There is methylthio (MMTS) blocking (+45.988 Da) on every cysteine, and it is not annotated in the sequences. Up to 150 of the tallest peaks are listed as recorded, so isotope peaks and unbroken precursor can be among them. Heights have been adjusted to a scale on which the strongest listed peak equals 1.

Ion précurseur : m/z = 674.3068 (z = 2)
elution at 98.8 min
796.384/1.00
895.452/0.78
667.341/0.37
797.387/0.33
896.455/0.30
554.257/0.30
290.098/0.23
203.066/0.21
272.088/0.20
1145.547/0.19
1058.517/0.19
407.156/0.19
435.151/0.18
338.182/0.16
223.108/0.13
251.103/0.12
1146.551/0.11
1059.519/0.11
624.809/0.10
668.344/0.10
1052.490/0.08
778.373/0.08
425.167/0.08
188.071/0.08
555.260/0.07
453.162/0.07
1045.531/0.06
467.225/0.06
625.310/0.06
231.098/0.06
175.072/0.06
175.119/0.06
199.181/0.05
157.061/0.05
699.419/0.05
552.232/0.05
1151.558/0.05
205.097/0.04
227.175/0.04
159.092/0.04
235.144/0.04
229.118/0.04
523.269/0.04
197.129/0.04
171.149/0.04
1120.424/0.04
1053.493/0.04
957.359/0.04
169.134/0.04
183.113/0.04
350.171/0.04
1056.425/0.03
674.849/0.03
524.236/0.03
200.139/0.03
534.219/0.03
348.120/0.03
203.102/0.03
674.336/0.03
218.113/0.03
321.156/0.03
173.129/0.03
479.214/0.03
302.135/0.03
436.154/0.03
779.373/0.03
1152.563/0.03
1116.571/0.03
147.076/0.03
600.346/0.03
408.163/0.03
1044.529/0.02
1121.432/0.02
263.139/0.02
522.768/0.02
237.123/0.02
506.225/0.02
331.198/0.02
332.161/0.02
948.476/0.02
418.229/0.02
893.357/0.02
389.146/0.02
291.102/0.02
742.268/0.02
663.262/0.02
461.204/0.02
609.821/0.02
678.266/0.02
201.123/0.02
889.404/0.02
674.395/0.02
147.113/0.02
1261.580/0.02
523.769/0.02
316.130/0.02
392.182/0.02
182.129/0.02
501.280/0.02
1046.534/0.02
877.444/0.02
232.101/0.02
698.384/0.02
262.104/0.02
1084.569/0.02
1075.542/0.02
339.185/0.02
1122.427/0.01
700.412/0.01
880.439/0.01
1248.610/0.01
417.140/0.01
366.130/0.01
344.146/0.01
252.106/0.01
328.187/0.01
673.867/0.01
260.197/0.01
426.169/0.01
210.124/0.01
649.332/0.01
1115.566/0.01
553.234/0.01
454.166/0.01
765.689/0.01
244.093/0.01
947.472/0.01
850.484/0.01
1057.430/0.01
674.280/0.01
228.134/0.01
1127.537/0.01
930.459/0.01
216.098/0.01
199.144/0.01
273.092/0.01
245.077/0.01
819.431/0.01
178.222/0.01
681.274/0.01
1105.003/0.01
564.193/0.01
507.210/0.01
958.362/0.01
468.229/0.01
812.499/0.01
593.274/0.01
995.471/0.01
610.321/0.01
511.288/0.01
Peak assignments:
175.12  y(1) +R
338.18  y(2) +Y
467.23  y(3) +E
554.26  y(4) +S
667.34  y(5) +L
796.38  y(6) +E
895.45  y(7) +V
1058.52  y(8) +Y
1145.55  y(9) +S
203.07  b(2) +SD
290.10  b(3) +S
453.16  b(4) +Y
552.23  b(5) +V
681.27  b(6) +E
321.16  y(2)-NH3
649.33  y(5)-H2O
778.37  y(6)-H2O
877.44  y(7)-H2O
1127.54  y(9)-H2O
272.09  b(3)-H2O
435.15  b(4)-H2O
534.22  b(5)-H2O
663.26  b(6)-H2O
175.07  a(2)
262.10  a(3)
425.17  a(4)
524.24  a(5)
173.13  internal-LS-CO
183.11  internal-LS-H2O
201.12  internal-LS
223.11  internal-SY-CO
229.12  internal-VE
235.14  internal-YV-CO
251.10  internal-SY
263.14  internal-YV
332.16  internal-SYV-H2O
348.12  internal-DSY-H2O
350.17  internal-SYV
366.13  internal-DSY
392.18  internal-YVE
479.21  internal-SYVE
252.11  internal-SY iso1
273.09  b(3)-H2O iso1
291.10  b(3) iso1
339.19  y(2) iso1
426.17  a(4) iso1
436.15  b(4)-H2O iso1
454.17  b(4) iso1
468.23  y(3) iso1
553.23  b(5) iso1
555.26  y(4) iso1
668.34  y(5) iso1
779.37  y(6)-H2O iso1
797.39  y(6) iso1
896.46  y(7) iso1
1059.52  y(8) iso1
1146.55  y(9) iso1
Leading candidate: SDSYVELSEYR 99%
Molecular formula: C58H86N14O23; Error: +0.0 ppm; Intensity explained: 71%; Source protein: Nuclear cap-binding protein subunit 2 (Ncbp2, Q9CQ49); Location: 11-21; Species: Mus musculus; Precursor neutral mass: 1346.599 Da; Order not shown by the fragments: S1-D2

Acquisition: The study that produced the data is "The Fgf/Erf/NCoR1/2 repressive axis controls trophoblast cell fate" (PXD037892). Taxonomy: Mus musculus. Sample conditions: strain: TSGFP trophoblast stem cell line; material: trophoblast stem cells; genotype: Tbl1x-3xFlag overexpression; treatment: PD0325901; dose: 3 µM; extract: anti-FLAG co-immunoprecipitation of nuclear extract, on-bead digest; method: Orbitrap Fusion Lumos. Proteins were cut into peptides with trypsin. The fragmentation method was HCD.